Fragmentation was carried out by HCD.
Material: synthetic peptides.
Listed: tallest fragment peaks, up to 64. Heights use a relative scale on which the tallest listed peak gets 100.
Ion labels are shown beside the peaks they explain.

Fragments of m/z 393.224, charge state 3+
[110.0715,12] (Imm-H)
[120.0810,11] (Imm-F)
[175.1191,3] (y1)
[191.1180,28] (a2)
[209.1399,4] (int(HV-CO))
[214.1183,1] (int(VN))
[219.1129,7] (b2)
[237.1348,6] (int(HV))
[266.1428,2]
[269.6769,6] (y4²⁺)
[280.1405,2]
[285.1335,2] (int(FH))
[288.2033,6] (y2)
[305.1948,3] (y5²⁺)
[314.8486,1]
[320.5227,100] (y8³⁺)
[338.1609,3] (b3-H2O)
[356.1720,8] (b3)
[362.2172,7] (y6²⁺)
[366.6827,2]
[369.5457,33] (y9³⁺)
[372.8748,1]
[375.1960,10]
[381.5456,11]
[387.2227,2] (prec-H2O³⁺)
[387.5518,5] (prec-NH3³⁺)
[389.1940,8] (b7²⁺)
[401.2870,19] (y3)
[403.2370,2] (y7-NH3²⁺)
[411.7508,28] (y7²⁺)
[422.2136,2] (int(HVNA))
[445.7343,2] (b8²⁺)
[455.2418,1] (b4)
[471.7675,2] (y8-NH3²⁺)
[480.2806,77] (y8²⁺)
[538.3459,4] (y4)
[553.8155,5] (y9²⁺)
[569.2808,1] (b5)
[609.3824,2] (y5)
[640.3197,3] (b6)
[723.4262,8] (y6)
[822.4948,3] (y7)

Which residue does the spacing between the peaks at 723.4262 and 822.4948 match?
With a residue mass of 99.0684, valine (V) matches the gap of 99.0686.

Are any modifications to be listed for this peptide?
No.

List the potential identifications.
AFHVNAHLIR (confidence 99%)